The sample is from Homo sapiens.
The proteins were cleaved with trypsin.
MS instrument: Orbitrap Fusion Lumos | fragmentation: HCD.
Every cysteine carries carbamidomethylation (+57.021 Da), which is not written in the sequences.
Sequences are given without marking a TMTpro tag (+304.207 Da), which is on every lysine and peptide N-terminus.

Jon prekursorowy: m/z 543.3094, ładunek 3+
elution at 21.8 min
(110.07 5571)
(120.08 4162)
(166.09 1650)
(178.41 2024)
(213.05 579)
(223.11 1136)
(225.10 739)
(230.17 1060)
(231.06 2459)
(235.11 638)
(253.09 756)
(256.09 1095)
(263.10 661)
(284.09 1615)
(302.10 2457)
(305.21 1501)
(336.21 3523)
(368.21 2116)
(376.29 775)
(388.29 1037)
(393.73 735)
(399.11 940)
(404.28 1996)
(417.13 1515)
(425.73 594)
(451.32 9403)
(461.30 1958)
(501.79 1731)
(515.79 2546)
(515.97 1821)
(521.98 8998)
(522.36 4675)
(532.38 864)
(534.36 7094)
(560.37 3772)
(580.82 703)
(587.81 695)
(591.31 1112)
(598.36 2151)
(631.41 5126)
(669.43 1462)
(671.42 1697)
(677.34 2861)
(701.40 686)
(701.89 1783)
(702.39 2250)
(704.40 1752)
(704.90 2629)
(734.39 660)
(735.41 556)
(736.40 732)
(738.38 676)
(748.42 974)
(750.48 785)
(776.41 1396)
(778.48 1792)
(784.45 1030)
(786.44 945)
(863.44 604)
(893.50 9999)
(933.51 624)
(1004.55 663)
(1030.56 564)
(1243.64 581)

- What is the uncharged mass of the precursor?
  By the relation M = (m/z − 1.00728) × 3, M is 1626.906 Da.

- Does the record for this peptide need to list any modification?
  Yes. Modification list: oxidation on M8.

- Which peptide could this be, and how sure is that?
  1) VGVAFDHM(ox)K: confident

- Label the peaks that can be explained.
  110.07: immonium H
120.08: immonium F
225.10: internal DH-CO
235.11: internal FD-CO
253.09: internal DH
263.10: internal FD
305.21: intact tag
336.21: y3-CH4SO^2
368.21: y3^2
376.29: a1
393.73: y4-CH4SO^2
404.28: b1
425.73: y4^2
451.32: y1
461.30: b2
515.79: b7^2
521.98: precursor-CH4SO^3
532.38: a3
534.36: y2-CH4SO
560.37: b3
598.36: y2
631.41: b4
671.42: y3-CH4SO
735.41: y3
750.48: a5
778.48: b5
786.44: y4-CH4SO
893.50: b6
933.51: y5-CH4SO
1004.55: y6-CH4SO
1030.56: b7